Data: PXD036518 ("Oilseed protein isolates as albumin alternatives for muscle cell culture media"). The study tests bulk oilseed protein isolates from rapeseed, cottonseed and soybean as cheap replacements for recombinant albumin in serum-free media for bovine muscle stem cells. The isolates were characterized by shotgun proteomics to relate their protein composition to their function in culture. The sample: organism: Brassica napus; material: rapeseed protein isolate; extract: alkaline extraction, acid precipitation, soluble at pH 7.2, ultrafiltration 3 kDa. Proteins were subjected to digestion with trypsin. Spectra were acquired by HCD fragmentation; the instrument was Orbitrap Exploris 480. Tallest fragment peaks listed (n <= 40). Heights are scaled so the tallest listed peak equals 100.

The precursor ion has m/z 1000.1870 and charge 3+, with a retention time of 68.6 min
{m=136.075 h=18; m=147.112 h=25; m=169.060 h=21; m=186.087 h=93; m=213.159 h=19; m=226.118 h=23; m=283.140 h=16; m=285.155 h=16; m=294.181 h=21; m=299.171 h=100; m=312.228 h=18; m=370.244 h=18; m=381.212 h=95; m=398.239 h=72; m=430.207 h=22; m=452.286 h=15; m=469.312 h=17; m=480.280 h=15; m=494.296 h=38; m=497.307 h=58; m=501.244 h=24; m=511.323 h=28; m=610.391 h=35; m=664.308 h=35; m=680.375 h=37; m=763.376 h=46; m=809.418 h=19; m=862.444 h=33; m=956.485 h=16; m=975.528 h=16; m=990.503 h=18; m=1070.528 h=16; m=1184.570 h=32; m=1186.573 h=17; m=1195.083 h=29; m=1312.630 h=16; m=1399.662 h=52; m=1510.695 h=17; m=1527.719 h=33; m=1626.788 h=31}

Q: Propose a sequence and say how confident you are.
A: GQLVVIPQGFAYVVQSQNNFEWISFK, almost certain, 99%

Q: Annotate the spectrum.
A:
- 136.075: immonium Y
- 147.112: y1
- 169.060: b2-NH3
- 186.087: b2
- 213.159: int. LV
- 226.118: int. PQ
- 283.140: int. PQG
- 294.181: y2
- 299.171: b3
- 312.228: int. LVV
- 370.244: a4
- 381.212: y3
- 398.239: b4
- 430.207: int. PQGF
- 469.312: a5
- 480.280: b5-NH3
- 494.296: y4
- 497.307: b5
- 501.244: int. PQGFA
- 610.391: b6
- 664.308: int. PQGFAY
- 680.375: y5
- 809.418: y6
- 956.485: y7
- 1070.528: y8
- 1184.570: y9
- 1186.573: y20-NH3^2
- 1195.083: y20^2
- 1312.630: y10
- 1399.662: y11
- 1510.695: y12-NH3
- 1527.719: y12
- 1626.788: y13

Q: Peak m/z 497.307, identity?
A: The ion observed at m/z 497.307 is b5. It represents the first 5 residues (GQLVV), charge 1+.

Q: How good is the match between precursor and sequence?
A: The error is +0.1 ppm relative to the theoretical m/z of 1000.1869.

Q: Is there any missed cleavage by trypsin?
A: None present.